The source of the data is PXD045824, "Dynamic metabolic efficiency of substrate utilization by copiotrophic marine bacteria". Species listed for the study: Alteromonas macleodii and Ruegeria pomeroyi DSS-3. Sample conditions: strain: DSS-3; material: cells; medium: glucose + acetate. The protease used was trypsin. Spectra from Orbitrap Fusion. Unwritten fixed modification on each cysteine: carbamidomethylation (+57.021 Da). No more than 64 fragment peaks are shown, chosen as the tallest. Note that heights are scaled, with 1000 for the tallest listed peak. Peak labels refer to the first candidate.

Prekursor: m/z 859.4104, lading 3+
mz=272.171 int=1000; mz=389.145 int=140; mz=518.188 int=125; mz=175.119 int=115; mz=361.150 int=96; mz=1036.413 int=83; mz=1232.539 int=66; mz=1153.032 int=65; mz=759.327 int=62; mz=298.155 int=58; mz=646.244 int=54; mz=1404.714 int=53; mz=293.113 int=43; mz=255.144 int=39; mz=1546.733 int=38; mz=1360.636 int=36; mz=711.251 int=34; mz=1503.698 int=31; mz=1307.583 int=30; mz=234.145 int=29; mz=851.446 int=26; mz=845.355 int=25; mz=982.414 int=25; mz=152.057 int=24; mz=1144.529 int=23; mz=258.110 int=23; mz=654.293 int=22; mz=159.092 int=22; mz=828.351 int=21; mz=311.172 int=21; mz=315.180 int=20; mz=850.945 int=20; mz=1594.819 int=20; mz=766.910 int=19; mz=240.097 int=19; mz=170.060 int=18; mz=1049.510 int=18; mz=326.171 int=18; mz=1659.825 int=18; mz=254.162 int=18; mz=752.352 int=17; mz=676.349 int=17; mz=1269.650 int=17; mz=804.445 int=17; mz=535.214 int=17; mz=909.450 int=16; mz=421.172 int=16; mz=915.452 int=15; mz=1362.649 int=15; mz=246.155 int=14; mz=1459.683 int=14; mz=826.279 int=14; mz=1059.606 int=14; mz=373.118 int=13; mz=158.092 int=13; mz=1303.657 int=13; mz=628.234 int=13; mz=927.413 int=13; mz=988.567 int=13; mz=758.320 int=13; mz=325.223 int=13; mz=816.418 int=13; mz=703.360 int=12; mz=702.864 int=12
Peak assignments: [(158.092, "y1-NH3"), (175.119, "y1"), (240.097, "internal EQ-H2O"), (254.162, "y2-H2O"), (255.144, "y2-NH3"), (258.110, "internal EQ"), (272.171, "y2"), (293.113, "internal YE"), (325.223, "internal VKP"), (326.171, "internal PLD"), (361.150, "a4"), (373.118, "internal CPD"), (389.145, "b4"), (421.172, "internal YEQ"), (518.188, "b5"), (628.234, "b6-H2O"), (646.244, "b6"), (654.293, "y11++"), (752.352, "y13++"), (758.320, "y6"), (759.327, "b7"), (828.351, "b8-H2O"), (845.355, "y7"), (909.450, "y16++"), (927.413, "b9-H2O"), (982.414, "y8"), (1153.032, "b21++"), (1269.650, "b12"), (1307.583, "y11"), (1503.698, "y13"), (1594.819, "b15")]
Possible sequences: {"AN[Ammonia-loss]GYEQLSVKPVPLDHSNCPDPR": "70%"}